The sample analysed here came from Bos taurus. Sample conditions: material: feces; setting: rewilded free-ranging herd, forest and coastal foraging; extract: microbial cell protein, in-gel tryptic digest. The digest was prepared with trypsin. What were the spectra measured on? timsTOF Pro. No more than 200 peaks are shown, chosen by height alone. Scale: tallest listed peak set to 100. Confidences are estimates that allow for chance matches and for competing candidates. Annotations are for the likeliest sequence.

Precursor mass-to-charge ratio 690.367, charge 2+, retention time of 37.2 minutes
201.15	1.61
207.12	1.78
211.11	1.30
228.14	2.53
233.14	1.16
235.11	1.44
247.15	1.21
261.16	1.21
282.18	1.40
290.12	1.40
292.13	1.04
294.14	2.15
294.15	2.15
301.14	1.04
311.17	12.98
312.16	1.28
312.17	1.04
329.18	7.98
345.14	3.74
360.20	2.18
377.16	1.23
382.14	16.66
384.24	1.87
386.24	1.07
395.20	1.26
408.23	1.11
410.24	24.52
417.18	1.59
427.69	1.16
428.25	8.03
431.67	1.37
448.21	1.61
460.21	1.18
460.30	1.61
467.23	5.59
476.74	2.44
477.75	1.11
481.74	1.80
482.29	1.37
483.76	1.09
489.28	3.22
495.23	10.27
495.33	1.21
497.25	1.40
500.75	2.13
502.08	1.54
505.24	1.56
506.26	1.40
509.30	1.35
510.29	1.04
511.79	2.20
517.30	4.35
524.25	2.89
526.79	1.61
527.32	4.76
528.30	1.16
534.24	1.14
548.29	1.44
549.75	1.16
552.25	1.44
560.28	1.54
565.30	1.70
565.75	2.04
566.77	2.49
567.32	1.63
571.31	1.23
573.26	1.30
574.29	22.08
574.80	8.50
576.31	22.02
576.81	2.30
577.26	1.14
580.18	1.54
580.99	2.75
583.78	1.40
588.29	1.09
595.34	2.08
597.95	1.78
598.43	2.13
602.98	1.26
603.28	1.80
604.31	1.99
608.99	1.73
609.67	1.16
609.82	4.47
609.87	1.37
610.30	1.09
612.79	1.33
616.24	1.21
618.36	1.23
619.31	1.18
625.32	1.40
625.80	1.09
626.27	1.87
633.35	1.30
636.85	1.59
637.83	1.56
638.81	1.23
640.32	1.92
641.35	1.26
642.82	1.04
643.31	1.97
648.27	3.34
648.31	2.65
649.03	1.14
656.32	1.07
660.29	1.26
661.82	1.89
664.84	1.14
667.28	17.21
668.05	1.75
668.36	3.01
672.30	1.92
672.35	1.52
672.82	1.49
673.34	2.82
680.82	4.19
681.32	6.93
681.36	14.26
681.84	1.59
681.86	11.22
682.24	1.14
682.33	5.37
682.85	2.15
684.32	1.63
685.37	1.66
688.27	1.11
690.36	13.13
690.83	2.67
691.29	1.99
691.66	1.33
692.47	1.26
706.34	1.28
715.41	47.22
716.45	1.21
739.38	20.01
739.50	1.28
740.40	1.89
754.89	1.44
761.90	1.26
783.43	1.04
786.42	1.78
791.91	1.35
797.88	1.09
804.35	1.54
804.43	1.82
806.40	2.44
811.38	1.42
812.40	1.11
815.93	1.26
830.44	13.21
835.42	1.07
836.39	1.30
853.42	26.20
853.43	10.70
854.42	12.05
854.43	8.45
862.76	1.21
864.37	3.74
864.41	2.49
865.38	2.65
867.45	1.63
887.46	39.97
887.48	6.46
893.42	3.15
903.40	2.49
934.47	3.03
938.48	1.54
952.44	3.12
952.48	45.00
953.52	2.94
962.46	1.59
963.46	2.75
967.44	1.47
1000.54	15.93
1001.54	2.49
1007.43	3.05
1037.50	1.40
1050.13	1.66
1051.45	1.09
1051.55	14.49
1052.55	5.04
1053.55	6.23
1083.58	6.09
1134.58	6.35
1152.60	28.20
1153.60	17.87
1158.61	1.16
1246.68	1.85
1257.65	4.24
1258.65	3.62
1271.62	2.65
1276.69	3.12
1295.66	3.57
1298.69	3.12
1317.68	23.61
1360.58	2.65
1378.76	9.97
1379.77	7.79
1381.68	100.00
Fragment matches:
228.14  b2
311.17  b3-18
312.16  b3-17
329.18  b3
384.24  y3-18
410.24  b4-18
428.25  b4
476.74  y8^2
489.28  y4
509.30  b5-18
510.29  b5-17
527.32  b5
576.31  y5
633.35  y11^2
641.35  b6
681.36  precursor-18^2
681.84  precursor-17^2
681.86  precursor-18^2 iso1
739.38  y6
786.42  b7-18
804.43  b7
835.42  y7-18
836.39  y7-17
853.42  y7
854.42  y7 iso1
934.47  y8-18
952.48  y8
1051.55  y9
1052.55  y9 iso1
1053.55  y9 iso2
1134.58  y10-18
1152.60  y10
1153.60  y10 iso1
Proposed sequence: NLTVVNYSSINR
Confidence: 99%
Also possible: none in contention
Chemical formula: C59H98N18O20
Monoisotopic mass: 1378.7205 Da
Bond coverage: 8 of 11
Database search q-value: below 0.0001
Source protein: Adhesion G protein-coupled receptor E3 (ADGRE3, G5E538)
Location: 447-458
Species: Bos taurus
Measured neutral mass: 1378.719 Da
Order not fixed by the main ion series: S9-R12